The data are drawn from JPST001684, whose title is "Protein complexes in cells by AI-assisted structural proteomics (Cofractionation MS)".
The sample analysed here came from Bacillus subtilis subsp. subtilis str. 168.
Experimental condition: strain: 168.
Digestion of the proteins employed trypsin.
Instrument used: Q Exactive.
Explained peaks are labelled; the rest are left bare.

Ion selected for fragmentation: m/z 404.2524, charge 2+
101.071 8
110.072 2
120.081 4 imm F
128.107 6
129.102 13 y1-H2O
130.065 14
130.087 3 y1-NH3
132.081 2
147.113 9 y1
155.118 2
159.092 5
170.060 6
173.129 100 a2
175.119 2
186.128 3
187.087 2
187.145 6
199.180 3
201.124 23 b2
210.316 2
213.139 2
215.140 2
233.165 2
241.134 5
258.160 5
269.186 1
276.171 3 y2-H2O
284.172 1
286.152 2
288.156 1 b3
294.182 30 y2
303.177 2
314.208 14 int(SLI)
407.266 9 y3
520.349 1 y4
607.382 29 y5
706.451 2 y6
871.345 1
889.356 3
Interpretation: TVSLIFK
Assignment confidence: 99%
Other possibilities: n/a
Formula: C39H66N8O10 | Mass error: +0.1 ppm | Intensity explained: 73% | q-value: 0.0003 | Precursor neutral mass: 806.490 Da | Residues the ladder does not order: none